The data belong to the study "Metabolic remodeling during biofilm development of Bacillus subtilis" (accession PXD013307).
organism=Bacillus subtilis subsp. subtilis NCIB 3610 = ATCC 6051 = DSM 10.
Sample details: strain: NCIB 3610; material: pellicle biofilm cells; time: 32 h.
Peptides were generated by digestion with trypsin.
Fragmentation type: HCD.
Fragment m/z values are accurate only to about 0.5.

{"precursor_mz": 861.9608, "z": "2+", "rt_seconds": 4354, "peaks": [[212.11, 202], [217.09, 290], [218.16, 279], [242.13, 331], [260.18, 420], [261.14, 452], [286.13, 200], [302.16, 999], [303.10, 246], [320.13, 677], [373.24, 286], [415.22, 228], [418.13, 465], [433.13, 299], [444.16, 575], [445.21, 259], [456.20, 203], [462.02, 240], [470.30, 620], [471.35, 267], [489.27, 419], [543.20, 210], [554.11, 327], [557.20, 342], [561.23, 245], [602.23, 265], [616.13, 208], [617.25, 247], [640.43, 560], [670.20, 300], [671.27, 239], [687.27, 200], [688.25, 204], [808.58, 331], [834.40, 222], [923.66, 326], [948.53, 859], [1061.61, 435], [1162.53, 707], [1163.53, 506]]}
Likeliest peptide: TSMLQTINTMLASIAK
Posterior probability: 0.99
Next best: none
Chemical formula: C73H131N19O24S2
Calculated monoisotopic mass: 1721.9056 Da
Mass error: +0.9 ppm
Cleavages seen: 9 of 15
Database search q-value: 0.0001
Protein: Polyketide synthase PksR (pksR, O31784)
Location: 2347-2362
Order taken from the database: T1-M3, T9-M10, A12-I14, A15-K16
Assignments:
y2 218.16
b3-H2O 302.16
b3 320.13
b4-H2O 415.22
y4 or y8^2 418.13
b4 433.13
y5 489.27
b5-H2O 543.20
b5 561.23
y6 602.23
y8 834.40
y9 948.53
y10 1061.61
y11 1162.53
y11+i 1163.53